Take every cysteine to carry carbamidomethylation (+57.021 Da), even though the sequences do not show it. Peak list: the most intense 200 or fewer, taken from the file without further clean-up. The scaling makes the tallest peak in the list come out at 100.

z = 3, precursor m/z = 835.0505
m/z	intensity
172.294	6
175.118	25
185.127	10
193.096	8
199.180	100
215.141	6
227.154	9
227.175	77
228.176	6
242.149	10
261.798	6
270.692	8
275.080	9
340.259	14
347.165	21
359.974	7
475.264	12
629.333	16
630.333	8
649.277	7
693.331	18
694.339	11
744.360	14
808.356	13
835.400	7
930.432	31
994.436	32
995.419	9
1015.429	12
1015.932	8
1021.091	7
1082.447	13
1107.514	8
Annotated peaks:
175.118 y1
185.127 internal LA
199.180 a2
227.175 b2
228.176 b2 13C
242.149 internal LAG
275.080 internal NC
340.259 b3
347.165 y3
475.264 y4
629.333 y6-64
630.333 y6-64 13C
693.331 y6
694.339 y6 13C
744.360 y7-64
808.356 y7
930.432 y8-64
994.436 y8
1082.447 y18(2+)
1107.514 y9
Matches:
* LLLAGYDDFNCNIWDAM[Oxidation]KGDR (confidence 0.90)
Elemental formula: C109H163N29O35S2
Calculated monoisotopic mass: 2502.1308 Da
Share of listed intensity explained: 82%
Cleavages seen: 9 of 20
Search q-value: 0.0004
Source protein: Guanine nucleotide-binding protein G(I)/G(S)/G(T) subunit beta-2 (Gnb2, P62880)
Protein positions: 284-304
Organism: Mus musculus

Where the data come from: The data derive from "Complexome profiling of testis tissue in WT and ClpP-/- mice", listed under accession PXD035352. The material is from Mus musculus. The study asks how loss of the mitochondrial matrix peptidase CLPP (model of Perrault syndrome) affects assembly and stability of mitochondrial protein complexes. Mitochondria from testis of one wild-type and one ClpP-/- mouse (8 weeks) were separated by blue native gel electrophoresis, and each lane was cut into fractions analysed by LC-MS/MS (complexome profiling). Sample conditions: run type: fraction series; material: testis mitochondria; genotype: ClpP knockout; extract: digitonin-solubilised mitochondrial complexes, blue native gel slice. The protease used was trypsin. Fragmentation was carried out by HCD, with Q Exactive as the instrument.